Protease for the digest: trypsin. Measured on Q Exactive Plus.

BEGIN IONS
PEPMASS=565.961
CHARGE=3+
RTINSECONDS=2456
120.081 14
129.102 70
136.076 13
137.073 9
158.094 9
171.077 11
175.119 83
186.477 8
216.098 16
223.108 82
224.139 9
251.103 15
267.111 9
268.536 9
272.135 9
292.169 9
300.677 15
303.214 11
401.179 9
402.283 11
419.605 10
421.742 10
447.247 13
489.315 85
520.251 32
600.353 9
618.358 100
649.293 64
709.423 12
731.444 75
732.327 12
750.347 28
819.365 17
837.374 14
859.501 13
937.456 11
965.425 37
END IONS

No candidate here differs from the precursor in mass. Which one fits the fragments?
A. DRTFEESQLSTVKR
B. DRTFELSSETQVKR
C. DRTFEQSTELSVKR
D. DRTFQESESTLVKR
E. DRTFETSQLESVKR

Option E: DRTFETSQLESVKR.

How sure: 99%
Fragment matches: 618.358: y5 | 489.315: y4 | 175.119: y1 | 731.444: y6 | 649.293: b5 | 965.425: b8 | 520.251: b4 | 750.347: b6 | 819.365: b7-H2O | 216.098: int(SQ) | 300.677: y5-H2O++ | 837.374: b7 | 120.081: imm(F) | 859.501: y7 | 732.327: b6-H2O | 303.214: y2 | 402.283: y3 | 421.742: y7-NH3++ | 600.353: y5-H2O | 158.094: y1-NH3 | 272.135: b2